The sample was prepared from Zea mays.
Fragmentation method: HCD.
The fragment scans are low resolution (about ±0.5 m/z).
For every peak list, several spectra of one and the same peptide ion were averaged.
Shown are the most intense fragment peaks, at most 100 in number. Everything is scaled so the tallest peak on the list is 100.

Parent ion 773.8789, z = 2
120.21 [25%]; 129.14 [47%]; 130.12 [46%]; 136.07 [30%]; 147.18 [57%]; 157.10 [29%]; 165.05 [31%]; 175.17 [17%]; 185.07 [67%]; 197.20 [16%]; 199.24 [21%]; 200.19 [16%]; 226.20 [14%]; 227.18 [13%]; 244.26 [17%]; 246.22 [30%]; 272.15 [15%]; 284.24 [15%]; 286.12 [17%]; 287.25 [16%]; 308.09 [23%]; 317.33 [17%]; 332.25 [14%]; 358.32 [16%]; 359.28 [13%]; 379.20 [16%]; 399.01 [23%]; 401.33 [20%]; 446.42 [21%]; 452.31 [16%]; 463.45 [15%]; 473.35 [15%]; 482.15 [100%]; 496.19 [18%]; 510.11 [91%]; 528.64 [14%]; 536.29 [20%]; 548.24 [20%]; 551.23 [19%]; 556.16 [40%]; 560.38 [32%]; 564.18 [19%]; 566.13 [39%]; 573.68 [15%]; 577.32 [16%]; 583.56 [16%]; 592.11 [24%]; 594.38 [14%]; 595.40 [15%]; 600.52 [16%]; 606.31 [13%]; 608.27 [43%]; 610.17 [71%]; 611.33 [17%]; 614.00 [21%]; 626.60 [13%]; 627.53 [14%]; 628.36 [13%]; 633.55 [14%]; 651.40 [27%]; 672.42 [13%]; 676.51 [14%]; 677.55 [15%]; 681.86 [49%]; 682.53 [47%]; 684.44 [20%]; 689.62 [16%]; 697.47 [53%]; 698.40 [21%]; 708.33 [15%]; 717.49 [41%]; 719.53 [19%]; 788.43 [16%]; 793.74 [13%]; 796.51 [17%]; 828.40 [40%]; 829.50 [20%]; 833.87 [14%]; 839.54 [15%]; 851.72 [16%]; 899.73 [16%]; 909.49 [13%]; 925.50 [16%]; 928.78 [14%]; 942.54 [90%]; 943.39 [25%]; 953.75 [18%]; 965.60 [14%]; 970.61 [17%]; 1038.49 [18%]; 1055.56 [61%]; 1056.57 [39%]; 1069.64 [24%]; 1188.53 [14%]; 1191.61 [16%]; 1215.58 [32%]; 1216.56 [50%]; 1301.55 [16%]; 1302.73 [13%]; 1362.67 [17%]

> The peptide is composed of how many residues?
Number of residues: 13.

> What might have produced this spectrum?
IAFC[+57.0215]LNMHNEAVK (99%)

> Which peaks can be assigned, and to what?
y1 +K	147.18
y2 +V	246.22
y3 +A	317.33
y4 +E	446.42
y5 +N	560.38
y6 +H	697.47
y7 +M	828.40
y8 +N	942.54
y9 +L	1055.56
y10 +C[+57.0215]	1215.58
y10++	608.27
y11 +F	1362.67
y11++	681.86
y12++ +A	717.49
b2 +IA	185.07
b3 +F	332.25
b6 +C[+57.0215]LN	719.53
b11	1301.55
y1-H2O	129.14
y8-NH3	925.50
a2	157.10
a5	577.32
immonium F	120.21
y6 isotope	698.40
y7 isotope	829.50
y8 isotope	943.39
y9 isotope	1056.57
b11 isotope	1302.73

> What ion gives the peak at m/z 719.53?
m/z 719.53 is b6: the first 6 residues (IAFCLN), charge 1+.

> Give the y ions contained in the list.
y1, y2, y3, y4, y5, y6, y7, y8, y9, y10, y11 and y12.

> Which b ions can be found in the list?
b2, b3, b6 and b11.